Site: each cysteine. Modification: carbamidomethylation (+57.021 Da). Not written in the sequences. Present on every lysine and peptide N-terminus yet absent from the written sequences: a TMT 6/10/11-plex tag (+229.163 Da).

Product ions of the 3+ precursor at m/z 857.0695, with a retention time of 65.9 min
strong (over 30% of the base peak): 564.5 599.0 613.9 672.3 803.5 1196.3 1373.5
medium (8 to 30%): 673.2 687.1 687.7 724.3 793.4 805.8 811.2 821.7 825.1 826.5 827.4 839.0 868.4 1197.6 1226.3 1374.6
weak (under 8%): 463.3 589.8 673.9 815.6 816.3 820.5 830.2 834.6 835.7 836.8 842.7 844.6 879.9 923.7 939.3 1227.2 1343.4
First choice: LHGEGCEDVFPCAGSCTSK (0.90)
PTMs: only the fixed ones; Chemical formula: C101[13C]8H171N27[15N]2O36S3; Calculated mass: 2568.1813 Da; Precursor error: +2.1 ppm; Share of listed intensity explained: 69%; Backbone bonds with an ion: 7 of 18; From protein: Inositol polyphosphate-4-phosphatase type I A (INPP4A, Q96PE3); Protein positions: 554-572; Taxon: Homo sapiens; Stretches of unproven order: L1-V9, P11-C12, C16-T17, S18-K19
Annotated peaks: y2 at 463.3 | y4 at 724.3 | y5 at 811.2 | y6 at 868.4 | y7 at 939.3 | y9 at 1196.3 | y9++ at 599.0 | y10 at 1343.4 | y10++ at 672.3 | b9 at 1226.3 | b9++ at 613.9 | b10 at 1373.5 | b10++ at 687.1 | b12++ at 816.3 | b14++ at 879.9 | y9-H2O++ at 589.8 | y3 or b8++ at 564.5 | b9 M+1 at 1227.2 | b10 M+1 at 1374.6

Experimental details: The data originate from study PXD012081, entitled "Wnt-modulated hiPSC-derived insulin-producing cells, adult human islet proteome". Sample from Homo sapiens. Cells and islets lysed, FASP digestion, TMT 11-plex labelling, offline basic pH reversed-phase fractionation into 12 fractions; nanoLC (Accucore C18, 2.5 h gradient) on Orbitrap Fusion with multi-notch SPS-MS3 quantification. Sample details: run type: fraction series; material: hiPSC-derived pancreatic endocrine cells and adult pancreatic islets (mixed in TMT pool); extract: basic pH reversed-phase peptide fraction. The proteins underwent trypsin digestion. Instrument and fragmentation method: Orbitrap Fusion, CID. Fragments were measured at unit resolution, so match them within 0.5 m/z.